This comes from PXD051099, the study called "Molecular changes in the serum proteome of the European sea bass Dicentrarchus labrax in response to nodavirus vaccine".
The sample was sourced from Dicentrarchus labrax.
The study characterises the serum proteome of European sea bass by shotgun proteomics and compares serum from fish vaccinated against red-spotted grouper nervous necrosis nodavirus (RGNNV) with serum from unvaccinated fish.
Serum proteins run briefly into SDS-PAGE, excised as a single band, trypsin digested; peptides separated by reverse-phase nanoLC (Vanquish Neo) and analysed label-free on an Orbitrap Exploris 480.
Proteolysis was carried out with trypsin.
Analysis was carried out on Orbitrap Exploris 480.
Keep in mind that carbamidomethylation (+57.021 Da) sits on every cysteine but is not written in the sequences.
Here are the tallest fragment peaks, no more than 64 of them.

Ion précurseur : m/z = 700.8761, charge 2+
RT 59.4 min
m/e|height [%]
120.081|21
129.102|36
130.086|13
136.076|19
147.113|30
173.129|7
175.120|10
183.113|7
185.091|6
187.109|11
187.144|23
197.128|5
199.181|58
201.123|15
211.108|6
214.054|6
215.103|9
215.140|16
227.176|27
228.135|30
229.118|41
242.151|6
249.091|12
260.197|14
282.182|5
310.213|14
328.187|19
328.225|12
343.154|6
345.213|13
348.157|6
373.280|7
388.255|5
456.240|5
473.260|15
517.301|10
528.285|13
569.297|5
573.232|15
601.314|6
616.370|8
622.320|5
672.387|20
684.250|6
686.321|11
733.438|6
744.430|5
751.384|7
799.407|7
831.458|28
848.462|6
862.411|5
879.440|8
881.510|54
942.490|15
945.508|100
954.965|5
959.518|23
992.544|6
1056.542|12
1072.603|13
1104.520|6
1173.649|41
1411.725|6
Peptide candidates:
1) LDVQPDM[Oxidation]NVLLK: 99%
PTMs: oxidation on M7
Theoretical neutral mass: 1399.7381 Da
Mass error: -0.3 ppm
Share of listed intensity explained: 42%
Backbone bonds with an ion: 8 of 11
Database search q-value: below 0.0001
Protein: Serpin peptidase inhibitor, clade G (C1 inhibitor), member 1 (serping1, A0A8C4IUI1)
Taxon: Dicentrarchus labrax
Residues whose order the peaks leave open: L1-D2, M7-V9
Explained peaks: 129.102 = y1-H2O, 130.086 = y1-NH3, 147.113 = y1, 201.123 = a2, 211.108 = b2-H2O, 229.118 = b2, 260.197 = y2, 328.187 = b3, 373.280 = y3, 456.240 = b4, 473.260 = y8 2+, 528.285 = y9-H2O 2+, 573.232 = PDM[Oxidation]NV internal, 686.321 = PDM[Oxidation]NVL internal, 733.438 = y6, 848.462 = y7, 881.510 = y8-CH4SO, 945.508 = y8, 1056.542 = y9-NH3
Probable second peptide in the scan: IITLQSQVEQLK, 2+, precursor 700.41. Ions: 227.176 = b2, 328.225 = b3, 388.255 = y3, 517.301 = y4, 616.370 = y5, 744.430 = y6, 831.458 = y7, 959.518 = y8, 1072.603 = y9, 1173.649 = y10